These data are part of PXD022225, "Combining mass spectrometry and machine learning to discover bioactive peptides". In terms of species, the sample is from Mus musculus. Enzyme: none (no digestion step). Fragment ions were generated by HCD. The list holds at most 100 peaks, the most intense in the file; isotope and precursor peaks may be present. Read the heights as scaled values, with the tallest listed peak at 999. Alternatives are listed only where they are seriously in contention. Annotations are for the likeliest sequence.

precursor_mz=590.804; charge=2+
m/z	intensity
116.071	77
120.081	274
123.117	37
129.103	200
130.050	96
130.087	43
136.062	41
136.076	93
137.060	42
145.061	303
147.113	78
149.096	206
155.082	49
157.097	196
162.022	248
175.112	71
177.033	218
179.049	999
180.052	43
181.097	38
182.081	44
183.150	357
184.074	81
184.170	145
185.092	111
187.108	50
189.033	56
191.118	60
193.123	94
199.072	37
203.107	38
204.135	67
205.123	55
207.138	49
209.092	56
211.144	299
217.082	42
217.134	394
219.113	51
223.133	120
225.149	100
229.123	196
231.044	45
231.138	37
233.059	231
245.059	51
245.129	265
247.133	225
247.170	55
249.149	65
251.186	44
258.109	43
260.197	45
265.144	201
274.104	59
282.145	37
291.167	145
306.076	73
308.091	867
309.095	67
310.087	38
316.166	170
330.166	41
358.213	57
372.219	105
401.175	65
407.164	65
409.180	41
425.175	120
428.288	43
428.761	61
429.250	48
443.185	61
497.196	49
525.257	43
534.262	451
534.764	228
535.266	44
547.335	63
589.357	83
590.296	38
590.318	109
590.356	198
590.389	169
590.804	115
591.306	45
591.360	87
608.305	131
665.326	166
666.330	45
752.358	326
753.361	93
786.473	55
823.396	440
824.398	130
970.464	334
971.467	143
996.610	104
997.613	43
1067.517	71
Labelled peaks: y1 +K at 147.11; y2 +G at 204.14; y3 +S at 291.17; y6 +PGY at 608.31; y7 +G at 665.33; y8 +S at 752.36; y9 +A at 823.40; y10 +F at 970.46; y11 +P at 1067.52; y11^2 at 534.26; b2 +LP at 211.14; b3 +F at 358.21; b4 +A at 429.25; y1-18 at 129.10; y1-17 at 130.09; y2-17 at 187.11; y11-18^2 at 525.26; a2 at 183.15; p^2 at 590.80; int PFA at 316.17; immonium F at 120.08; immonium Y at 136.08; y11^2 M+1 at 534.76; y11^2 M+2 at 535.27; p^2 M+1 at 591.31; y7 M+1 at 666.33; y8 M+1 at 753.36; y9 M+1 at 824.40; y10 M+1 at 971.47
First choice: LPFASGPGYSGK 99%
Modified residues: none
Calculated monoisotopic mass: 1179.5924 Da
Intensity explained: 36%
Backbone bonds with an ion: 9 of 11
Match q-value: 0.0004
Species: Mus musculus
Precursor neutral mass: 1179.593 Da